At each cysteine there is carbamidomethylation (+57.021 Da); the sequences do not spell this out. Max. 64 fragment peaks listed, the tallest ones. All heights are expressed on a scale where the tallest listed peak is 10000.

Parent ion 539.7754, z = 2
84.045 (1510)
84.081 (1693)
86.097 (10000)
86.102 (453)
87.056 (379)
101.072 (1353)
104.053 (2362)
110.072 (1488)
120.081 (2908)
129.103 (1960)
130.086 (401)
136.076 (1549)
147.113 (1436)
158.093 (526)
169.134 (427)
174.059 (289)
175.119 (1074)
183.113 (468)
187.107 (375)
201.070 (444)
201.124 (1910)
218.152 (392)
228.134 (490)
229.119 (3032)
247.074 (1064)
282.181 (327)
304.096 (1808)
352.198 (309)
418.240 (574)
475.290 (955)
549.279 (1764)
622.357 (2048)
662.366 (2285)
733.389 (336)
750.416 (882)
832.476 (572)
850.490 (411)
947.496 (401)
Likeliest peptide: MDGLLMVSGR (99%)
Modifications: none | Monoisotopic mass: 1077.5311 Da | Precursor mass error: +4.8 ppm | Explained intensity: 45% | Organism: Mus musculus
Ion assignments:
y1: 175.119
y4: 418.240
y5: 549.279
y6: 662.366
y8: 832.476
y9: 947.496
b2: 247.074
b3: 304.096
y1-NH3: 158.093
int(VS): 187.107
Imm-L/I: 86.097
Imm-M: 104.053

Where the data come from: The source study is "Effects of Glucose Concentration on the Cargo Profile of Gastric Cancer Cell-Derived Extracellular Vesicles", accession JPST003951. The analysed material came from Mus musculus. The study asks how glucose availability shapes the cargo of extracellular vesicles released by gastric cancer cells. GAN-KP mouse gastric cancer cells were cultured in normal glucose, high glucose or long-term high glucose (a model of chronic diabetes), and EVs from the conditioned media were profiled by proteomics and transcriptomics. Conditions of this sample: strain: GAN-KP gastric cancer cells; material: extracellular vesicles from conditioned medium. The protein sample was treated with trypsin for digestion. The experiment used Q Exactive as its mass spectrometer.